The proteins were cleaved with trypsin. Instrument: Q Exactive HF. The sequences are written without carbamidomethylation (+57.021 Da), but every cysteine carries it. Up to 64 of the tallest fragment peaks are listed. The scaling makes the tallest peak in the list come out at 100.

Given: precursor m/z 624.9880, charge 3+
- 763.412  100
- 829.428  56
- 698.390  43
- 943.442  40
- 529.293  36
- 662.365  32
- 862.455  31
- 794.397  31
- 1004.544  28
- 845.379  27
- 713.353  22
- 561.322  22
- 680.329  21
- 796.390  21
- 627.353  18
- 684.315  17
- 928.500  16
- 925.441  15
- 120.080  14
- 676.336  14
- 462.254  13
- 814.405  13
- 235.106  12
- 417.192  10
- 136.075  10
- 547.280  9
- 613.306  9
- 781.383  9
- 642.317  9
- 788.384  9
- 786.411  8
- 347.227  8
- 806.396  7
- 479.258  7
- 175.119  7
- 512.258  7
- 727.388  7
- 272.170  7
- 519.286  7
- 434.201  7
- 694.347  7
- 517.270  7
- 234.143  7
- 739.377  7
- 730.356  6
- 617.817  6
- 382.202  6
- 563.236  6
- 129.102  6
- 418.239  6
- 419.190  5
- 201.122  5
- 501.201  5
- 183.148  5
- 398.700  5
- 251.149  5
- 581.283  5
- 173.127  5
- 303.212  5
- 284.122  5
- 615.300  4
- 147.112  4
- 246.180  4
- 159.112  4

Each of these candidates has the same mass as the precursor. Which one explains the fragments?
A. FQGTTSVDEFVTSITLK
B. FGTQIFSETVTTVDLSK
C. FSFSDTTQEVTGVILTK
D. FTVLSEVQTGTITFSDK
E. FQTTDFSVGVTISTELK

Choose B, FGTQIFSETVTTVDLSK. Match counts for b and y ions: 2 for A, 11 for B, 2 for C, 1 for D and 1 for E.

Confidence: high, 99%
Fragment annotation:
* 763.412 = y7
* 662.365 = y6
* 561.322 = y5
* 120.080 = Imm-F
* 676.336 = b6-H2O
* 462.254 = y4
* 547.280 = b5
* 781.383 = b7
* 347.227 = y3
* 519.286 = a5
* 434.201 = b4
* 694.347 = b6
* 234.143 = y2
* 129.102 = y1-H2O
* 147.112 = y1